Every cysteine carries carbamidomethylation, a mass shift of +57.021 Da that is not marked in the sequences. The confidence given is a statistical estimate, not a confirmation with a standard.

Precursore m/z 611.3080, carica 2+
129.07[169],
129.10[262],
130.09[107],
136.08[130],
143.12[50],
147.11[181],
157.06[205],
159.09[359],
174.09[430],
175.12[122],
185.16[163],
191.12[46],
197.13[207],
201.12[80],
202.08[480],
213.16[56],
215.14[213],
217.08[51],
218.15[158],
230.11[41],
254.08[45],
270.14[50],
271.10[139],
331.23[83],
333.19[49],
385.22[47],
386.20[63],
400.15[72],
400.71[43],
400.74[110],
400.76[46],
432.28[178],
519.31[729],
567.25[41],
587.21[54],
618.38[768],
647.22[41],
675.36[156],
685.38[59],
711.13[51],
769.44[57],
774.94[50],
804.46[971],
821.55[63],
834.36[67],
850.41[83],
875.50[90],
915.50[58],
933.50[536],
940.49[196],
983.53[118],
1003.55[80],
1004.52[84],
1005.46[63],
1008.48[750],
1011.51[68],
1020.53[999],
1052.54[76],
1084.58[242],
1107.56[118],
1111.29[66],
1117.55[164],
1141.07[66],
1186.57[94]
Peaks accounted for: [(129.10, "y1-H2O"), (130.09, "y1-NH3"), (147.11, "y1"), (159.09, "imm W"), (174.09, "a2"), (197.13, "internal TL-H2O"), (201.12, "y2-NH3"), (202.08, "b2"), (215.14, "internal TL"), (217.08, "internal SE"), (218.15, "y2"), (271.10, "b3-H2O"), (331.23, "y3"), (400.15, "b4-H2O"), (432.28, "y4"), (519.31, "y5"), (618.38, "y6"), (804.46, "y7"), (915.50, "y8-H2O"), (933.50, "y8"), (1020.53, "y9"), (1107.56, "y10")]
Matches:
1. NSSEWVSTLAK, 99%
PTMs: none; Calculated monoisotopic mass: 1220.6037 Da; Error: -1.9 ppm; Matched intensity: 62%; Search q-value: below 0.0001; Observed mass: 1220.601 Da; Residues the ladder does not order: none

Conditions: The origin of the sample is Schistosoma mansoni. Peptides were produced with trypsin as the protease. Instrument | Q Exactive HF.